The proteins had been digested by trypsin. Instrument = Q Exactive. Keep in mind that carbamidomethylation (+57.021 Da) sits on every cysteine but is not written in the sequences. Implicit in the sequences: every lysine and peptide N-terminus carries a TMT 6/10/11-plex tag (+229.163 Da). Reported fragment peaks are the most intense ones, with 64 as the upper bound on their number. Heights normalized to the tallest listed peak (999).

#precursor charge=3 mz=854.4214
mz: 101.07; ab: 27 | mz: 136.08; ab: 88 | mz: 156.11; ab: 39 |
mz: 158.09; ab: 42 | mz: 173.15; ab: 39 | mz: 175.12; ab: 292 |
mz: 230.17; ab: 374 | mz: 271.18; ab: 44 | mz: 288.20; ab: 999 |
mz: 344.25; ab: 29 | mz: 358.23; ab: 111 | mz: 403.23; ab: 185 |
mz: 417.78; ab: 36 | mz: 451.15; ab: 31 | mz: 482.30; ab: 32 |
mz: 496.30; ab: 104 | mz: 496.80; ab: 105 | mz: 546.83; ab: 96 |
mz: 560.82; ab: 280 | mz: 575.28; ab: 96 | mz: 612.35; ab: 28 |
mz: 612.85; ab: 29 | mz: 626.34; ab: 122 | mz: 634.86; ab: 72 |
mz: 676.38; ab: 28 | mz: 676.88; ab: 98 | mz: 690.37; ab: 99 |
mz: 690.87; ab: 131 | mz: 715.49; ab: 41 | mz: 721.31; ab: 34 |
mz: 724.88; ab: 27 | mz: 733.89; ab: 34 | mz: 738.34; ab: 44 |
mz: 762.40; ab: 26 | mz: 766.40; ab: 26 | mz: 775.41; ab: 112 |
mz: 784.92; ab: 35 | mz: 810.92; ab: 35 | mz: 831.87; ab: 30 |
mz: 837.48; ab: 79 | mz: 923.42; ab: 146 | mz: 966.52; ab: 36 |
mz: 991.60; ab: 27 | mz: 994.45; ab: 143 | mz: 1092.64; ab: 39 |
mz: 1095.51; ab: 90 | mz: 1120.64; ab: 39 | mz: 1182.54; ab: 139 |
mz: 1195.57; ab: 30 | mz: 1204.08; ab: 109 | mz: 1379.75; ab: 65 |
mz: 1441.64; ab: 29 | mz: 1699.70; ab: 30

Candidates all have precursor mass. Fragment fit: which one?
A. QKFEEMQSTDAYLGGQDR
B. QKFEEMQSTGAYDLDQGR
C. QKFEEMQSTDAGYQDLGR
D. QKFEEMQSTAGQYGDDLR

Chosen: D (QKFEEMQSTAGQYGDDLR).

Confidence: 0.99
Fragment ions:
- 101.07: imm Q
- 136.08: imm Y
- 158.09: y1-NH3+
- 175.12: y1+
- 230.17: whole tag
- 271.18: y2-NH3+
- 288.20: y2+
- 358.23: b1+
- 403.23: y3+
- 451.15: internal YGDD
- 496.30: b4++
- 496.80: b4++ M+1
- 560.82: b5++
- 575.28: y5+
- 626.34: b6++
- 690.37: b7++
- 690.87: b7++ M+1
- 715.49: b2+
- 724.88: b8-H2O++
- 733.89: b8++
- 738.34: y6+
- 775.41: b9-H2O++
- 810.92: b10-H2O++
- 923.42: y8+
- 991.60: b4+
- 994.45: y9+
- 1092.64: a5+
- 1095.51: y10+
- 1120.64: b5+
- 1182.54: y11+
- 1379.75: b7+
- 1441.64: y13+